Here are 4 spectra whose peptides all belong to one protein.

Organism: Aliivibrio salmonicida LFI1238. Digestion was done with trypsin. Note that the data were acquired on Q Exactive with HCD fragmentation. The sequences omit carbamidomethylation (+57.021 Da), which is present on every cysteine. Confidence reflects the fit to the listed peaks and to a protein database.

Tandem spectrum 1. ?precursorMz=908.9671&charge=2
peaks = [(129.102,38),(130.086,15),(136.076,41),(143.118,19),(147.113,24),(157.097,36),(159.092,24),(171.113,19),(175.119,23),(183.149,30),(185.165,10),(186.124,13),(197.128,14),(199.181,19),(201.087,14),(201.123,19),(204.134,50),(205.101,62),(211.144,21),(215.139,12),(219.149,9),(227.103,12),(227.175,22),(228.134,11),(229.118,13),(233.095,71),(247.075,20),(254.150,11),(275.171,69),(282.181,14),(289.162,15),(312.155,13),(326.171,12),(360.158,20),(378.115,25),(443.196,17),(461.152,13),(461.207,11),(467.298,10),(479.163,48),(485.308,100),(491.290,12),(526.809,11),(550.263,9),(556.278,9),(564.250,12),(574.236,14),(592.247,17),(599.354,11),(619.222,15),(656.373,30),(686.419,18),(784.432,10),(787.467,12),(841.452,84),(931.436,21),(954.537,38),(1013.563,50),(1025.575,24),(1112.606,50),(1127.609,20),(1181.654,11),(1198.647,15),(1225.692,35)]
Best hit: TMMDILSALGQGNPIAGK
Reliability: very high
Peak annotations:
129.102	y1-H2O
130.086	y1-NH3
143.118	internal LG-CO
147.113	y1
171.113	internal LG
183.149	internal PI-CO
186.124	y2-H2O
199.181	internal IL-CO
201.123	internal LS
204.134	y2
205.101	a2
211.144	internal PI
227.175	internal IL
229.118	internal DI
233.095	b2
247.075	internal MD
275.171	y3
282.181	internal PIA
360.158	internal MDI
378.115	internal MMD
461.152	b4-H2O
479.163	b4
485.308	y5
564.250	a5
574.236	b5-H2O
592.247	b5
599.354	y6
656.373	y7
784.432	y8
841.452	y9
954.537	y10
1025.575	y11
1112.606	y12
1225.692	y13

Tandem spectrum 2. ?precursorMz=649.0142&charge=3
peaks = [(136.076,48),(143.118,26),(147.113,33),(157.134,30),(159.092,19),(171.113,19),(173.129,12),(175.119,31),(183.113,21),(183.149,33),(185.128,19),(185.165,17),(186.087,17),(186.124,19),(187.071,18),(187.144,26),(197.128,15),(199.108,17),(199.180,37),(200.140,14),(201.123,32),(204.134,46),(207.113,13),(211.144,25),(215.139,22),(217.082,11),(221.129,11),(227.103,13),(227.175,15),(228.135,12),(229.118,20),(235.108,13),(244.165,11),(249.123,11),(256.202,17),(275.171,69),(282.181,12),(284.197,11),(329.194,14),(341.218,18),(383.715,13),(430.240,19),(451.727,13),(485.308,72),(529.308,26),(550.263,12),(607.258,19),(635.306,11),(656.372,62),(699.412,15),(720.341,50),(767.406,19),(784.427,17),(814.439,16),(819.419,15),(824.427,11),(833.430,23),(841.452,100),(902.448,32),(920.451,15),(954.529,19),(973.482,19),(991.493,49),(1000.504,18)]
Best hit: KTMMDILSALGQGNPIAGK
Reliability: very high
Peak annotations:
143.118	internal LG-CO
147.113	y1
157.134	internal AL-CO
171.113	internal LG
173.129	internal LS-CO
183.113	internal LS-H2O
183.149	internal PI-CO
185.128	internal AL
186.087	internal GQ
186.124	y2-H2O
199.180	internal IL-CO
201.123	internal LS
204.134	y2
211.144	internal PI
227.175	internal IL
229.118	internal DI
275.171	y3
282.181	internal PIA
451.727	b8-H2O++
485.308	y5
607.258	b5
656.372	y7
720.341	b6
767.406	y8-NH3
784.427	y8
824.427	y9-NH3
833.430	b7
841.452	y9
902.448	b8-H2O
920.451	b8
954.529	y10
973.482	b9-H2O
991.493	b9

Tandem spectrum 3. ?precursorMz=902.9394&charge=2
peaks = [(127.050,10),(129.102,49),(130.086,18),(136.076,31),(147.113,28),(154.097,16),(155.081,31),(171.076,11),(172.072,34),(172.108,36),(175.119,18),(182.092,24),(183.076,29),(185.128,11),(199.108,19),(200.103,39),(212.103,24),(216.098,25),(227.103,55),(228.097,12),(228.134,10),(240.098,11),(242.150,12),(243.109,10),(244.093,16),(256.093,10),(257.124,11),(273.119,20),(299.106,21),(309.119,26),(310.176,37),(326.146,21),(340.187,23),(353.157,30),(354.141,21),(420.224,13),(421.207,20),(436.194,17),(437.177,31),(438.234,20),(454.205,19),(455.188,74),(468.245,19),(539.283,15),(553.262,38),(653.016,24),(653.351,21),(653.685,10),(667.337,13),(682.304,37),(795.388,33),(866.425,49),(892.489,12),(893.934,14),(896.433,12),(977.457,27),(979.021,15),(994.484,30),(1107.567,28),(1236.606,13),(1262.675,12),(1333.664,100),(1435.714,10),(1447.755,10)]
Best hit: QAGNTPEIQALEDQYK
Reliability: very high
Peak annotations:
129.102	y1-H2O
130.086	y1-NH3
136.076	imm Y
147.113	y1
172.072	internal GN
172.108	a2
182.092	b2-H2O
183.076	b2-NH3
185.128	internal AL
199.108	internal TP
200.103	b2
216.098	internal NT
227.103	internal PE
240.098	b3-NH3
242.150	internal IQ
243.109	internal AGN
244.093	internal DQ
257.124	b3
273.119	internal GNT
310.176	y2
340.187	internal PEI
353.157	b4-H2O
354.141	b4-NH3
420.224	y3-H2O
421.207	y3-NH3
438.234	y3
454.205	b5-H2O
455.188	b5-NH3
468.245	internal PEIQ
539.283	internal PEIQA
553.262	y4
667.337	y11++
682.304	y5
795.388	y6
866.425	y7
893.934	precursor-H2O++
977.457	y8-NH3
994.484	y8
1107.567	y9
1236.606	y10
1333.664	y11

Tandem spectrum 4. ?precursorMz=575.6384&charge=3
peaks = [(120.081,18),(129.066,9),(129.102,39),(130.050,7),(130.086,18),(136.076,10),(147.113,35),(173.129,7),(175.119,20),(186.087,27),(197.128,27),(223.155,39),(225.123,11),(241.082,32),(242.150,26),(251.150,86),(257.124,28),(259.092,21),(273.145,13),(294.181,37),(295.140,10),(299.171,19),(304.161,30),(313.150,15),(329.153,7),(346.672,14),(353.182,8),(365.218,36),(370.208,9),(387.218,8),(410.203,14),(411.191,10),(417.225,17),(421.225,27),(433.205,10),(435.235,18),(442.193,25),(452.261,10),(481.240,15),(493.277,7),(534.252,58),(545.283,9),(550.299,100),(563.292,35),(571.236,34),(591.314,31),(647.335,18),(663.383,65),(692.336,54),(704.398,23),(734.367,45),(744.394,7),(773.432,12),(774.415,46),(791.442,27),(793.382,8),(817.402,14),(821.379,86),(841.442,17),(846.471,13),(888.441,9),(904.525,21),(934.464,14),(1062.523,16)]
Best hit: HLPSQEELQLGQAFK
Reliability: very high
Peak annotations:
120.081	imm F
129.102	y1-H2O
130.086	y1-NH3
147.113	y1
186.087	internal GQ
223.155	a2
241.082	internal EE-H2O
242.150	internal LQ
251.150	b2
257.124	internal GQA
259.092	internal EE
273.145	b5-H2O++
294.181	y2
295.140	internal PSQ-H2O
299.171	internal QLG
313.150	internal PSQ
346.672	b6++
365.218	y3
370.208	internal LGQA
411.191	b7++
417.225	b4-H2O
435.235	b4
442.193	internal PSQE
493.277	y4
545.283	b5-H2O
550.299	y5
563.292	b5
571.236	internal PSQEE
663.383	y6
692.336	b6
774.415	y7-NH3
791.442	y7
793.382	a7
821.379	b7
904.525	y8
934.464	b8
1062.523	b9
Likely also present: KYDAIIAAM[Oxidation]SITEER/3 at m/z 576.29, with y1 175.119, y2 304.161, y3 433.205, y4 534.252, b5 591.314, y5 647.335, b6 704.398, y6 734.367, b8 846.471

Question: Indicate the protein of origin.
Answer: Thioredoxin (VSAL_I0804, B6EHI9).

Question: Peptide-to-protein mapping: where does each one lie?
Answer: HLPSQEELQLGQAFK (109-123), QAGNTPEIQALEDQYK (195-210), KTMMDILSALGQGNPIAGK (256-274), TMMDILSALGQGNPIAGK (257-274).

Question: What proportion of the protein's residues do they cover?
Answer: 18%, that is 50 of 284 residues.